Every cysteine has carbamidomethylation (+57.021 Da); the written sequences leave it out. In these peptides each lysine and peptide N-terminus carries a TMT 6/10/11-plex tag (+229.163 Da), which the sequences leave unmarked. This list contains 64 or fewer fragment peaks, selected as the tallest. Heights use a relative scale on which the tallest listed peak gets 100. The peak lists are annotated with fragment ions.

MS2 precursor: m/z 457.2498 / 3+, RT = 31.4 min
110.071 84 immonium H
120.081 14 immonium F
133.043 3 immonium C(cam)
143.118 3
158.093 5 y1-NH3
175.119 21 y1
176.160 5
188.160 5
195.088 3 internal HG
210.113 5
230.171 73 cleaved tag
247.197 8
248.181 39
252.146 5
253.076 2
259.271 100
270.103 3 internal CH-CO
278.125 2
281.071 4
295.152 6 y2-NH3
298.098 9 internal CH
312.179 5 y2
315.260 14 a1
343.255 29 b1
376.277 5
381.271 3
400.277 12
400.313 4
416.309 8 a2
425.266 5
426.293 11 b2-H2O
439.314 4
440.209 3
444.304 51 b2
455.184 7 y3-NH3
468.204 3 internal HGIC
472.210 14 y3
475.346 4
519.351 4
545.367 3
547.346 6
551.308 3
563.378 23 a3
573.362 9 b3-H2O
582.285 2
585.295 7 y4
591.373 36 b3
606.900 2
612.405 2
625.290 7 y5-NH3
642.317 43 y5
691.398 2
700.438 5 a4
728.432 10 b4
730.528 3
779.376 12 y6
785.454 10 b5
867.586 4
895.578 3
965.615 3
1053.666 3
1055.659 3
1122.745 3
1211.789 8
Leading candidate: LTFHGICHR
Probability: 0.99
Formula: C58[13C]4H97N18[15N]O14S
Mass error: -0.9 ppm
Share of listed intensity explained: 66%
Cleavages seen: 8 of 8

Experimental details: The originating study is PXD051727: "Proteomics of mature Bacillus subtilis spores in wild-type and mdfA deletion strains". This one is from Bacillus subtilis PY79. The sample: strain: PY79; material: mature spores; extract: high pH reversed-phase peptide fraction; fraction: 8. The protease here was trypsin. Note that the instrument was Orbitrap Fusion.